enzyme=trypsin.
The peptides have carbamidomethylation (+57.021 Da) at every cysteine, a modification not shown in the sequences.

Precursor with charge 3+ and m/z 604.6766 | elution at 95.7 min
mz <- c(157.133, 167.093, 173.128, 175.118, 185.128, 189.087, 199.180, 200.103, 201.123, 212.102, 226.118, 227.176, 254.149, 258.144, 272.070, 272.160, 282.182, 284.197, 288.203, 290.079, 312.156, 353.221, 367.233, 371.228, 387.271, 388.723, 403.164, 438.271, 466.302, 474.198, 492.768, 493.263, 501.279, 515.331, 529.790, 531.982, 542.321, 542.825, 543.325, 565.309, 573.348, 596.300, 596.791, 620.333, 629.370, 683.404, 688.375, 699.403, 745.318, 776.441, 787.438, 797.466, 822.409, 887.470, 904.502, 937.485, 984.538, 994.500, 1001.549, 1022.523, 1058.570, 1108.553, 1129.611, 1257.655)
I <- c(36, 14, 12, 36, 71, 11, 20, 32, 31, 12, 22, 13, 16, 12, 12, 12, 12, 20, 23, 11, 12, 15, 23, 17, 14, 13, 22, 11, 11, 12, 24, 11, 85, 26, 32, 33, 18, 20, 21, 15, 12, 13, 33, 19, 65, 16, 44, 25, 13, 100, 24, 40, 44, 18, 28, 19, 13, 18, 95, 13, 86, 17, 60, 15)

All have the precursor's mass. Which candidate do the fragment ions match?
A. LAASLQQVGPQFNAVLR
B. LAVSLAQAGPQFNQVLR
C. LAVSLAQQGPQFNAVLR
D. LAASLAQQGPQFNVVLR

B
The number of matched b and y ions is 6 for A, 19 for B, 12 for C and 4 for D.

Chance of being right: 99%
Explained peaks: {"157.13": "a2", "173.13": "internal SL-CO", "175.12": "y1", "185.13": "b2", "200.10": "internal AQ", "201.12": "internal SL", "226.12": "internal PQ", "254.15": "internal SLA-H2O", "258.14": "internal AVS", "272.16": "internal SLA", "284.20": "b3", "288.20": "y2", "353.22": "b4-H2O", "371.23": "b4", "387.27": "y3", "388.72": "y6^2+", "466.30": "b5-H2O", "492.77": "y8-NH3^2+", "501.28": "y8^2+", "515.33": "y4", "529.79": "y9^2+", "565.31": "y10^2+", "629.37": "y5", "683.40": "b7", "776.44": "y6", "887.47": "y7-NH3", "904.50": "y7", "1001.55": "y8", "1058.57": "y9", "1129.61": "y10", "1257.66": "y11"}